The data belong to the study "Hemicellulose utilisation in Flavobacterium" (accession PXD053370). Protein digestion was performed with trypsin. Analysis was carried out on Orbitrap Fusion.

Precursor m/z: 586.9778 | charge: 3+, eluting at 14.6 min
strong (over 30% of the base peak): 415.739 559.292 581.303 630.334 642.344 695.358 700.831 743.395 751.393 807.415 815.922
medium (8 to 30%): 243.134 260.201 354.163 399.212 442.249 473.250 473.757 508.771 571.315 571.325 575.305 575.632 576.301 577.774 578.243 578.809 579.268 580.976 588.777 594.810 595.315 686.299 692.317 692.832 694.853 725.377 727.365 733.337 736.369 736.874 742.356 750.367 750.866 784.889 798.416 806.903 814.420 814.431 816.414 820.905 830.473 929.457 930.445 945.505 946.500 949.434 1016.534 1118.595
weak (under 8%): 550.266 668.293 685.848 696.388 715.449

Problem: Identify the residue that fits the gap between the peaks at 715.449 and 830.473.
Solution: The peaks are 115.024 apart, matching aspartate (D) with residue mass 115.027.

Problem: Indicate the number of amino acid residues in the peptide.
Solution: 16 residues long.

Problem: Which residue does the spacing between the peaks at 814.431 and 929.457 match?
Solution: The observed gap, 115.026, agrees with the residue mass of aspartate (D), 115.027.

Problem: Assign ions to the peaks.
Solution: 243.134 (int(EI)) | 260.201 (y2) | 399.212 (b8-NH3 2+) | 415.739 (y7 2+) | 473.250 (y8 2+) | 508.771 (y9 2+) | 559.292 (y10 2+) | 571.315 (b5) | 580.976 (prec-H2O 3+) | 581.303 (prec-NH3 3+) | 594.810 (y11 2+) | 595.315 (y11 2+ iso1) | 630.334 (y12 2+) | 642.344 (b6) | 685.848 (y13-H2O 2+) | 692.317 (b13-NH3 2+) | 694.853 (y13 2+) | 695.358 (y13 2+ iso1) | 700.831 (b13 2+) | 715.449 (y6) | 725.377 (b7-H2O) | 743.395 (b7) | 750.367 (b14 2+) | 750.866 (b14 2+ iso1) | 751.393 (y14 2+) | 806.903 (b15 2+) | 807.415 (y15-NH3 2+) | 814.431 (b8) | 815.922 (y15 2+) | 830.473 (y7) | 929.457 (b9) | 945.505 (y8) | 946.500 (y8 iso1) | 1016.534 (y9)

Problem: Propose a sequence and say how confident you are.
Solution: KEIEAATADDKNNVLK
Assignment confidence: 0.99

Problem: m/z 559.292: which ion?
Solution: m/z 559.292 represents y10 2+, namely the last 10 residues (TADDKNNVLK), charge 2+.

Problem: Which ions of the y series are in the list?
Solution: y2, y6, y7, y8, y9, y10, y11, y12, y13, y14 and y15.

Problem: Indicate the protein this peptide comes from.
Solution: Glycine dehydrogenase (decarboxylating) (gcvP, A0A444VWM7, Flavobacterium anhuiense), residues 870 to 885.